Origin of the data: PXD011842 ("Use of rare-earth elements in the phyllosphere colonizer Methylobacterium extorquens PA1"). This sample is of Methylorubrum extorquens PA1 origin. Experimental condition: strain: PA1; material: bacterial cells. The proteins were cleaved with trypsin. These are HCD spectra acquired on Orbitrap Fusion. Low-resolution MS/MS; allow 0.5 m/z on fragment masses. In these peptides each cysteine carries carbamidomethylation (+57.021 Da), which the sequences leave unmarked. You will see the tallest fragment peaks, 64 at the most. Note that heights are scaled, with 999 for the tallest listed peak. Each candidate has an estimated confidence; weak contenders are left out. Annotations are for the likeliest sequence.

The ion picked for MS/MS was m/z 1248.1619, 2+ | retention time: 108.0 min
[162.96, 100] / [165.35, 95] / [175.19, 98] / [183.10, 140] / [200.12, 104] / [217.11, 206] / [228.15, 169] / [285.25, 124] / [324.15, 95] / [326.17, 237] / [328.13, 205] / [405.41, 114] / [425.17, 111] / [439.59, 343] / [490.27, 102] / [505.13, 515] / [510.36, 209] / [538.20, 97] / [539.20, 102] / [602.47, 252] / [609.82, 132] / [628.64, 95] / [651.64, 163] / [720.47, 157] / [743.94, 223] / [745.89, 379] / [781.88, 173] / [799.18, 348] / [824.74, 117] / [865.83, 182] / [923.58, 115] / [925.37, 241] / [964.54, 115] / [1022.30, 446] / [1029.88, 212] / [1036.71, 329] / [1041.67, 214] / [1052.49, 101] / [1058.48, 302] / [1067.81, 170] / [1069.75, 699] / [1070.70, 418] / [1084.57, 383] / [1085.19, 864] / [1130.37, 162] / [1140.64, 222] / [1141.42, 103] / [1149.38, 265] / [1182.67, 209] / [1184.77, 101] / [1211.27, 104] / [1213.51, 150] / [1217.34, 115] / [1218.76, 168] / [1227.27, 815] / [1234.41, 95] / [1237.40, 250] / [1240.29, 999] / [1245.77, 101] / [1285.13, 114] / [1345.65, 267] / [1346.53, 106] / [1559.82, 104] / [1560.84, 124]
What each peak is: {"200.12": "b2", "328.13": "b3", "425.17": "b4", "510.36": "a5", "538.20": "b5", "602.47": "y5", "651.64": "b6", "865.83": "y16++", "1052.49": "y10-NH3", "1069.75": "y10", "1070.70": "y10 isotope", "1084.57": "y20++", "1182.67": "y11", "1345.65": "y12", "1346.53": "y12 isotope", "1559.82": "y14", "1560.84": "y14 isotope"}
Call: [Carbamyl]-GVQPLLDAVVDYLPSPADRGEIK, 35%; other, 65%
Measured neutral mass: 2494.309 Da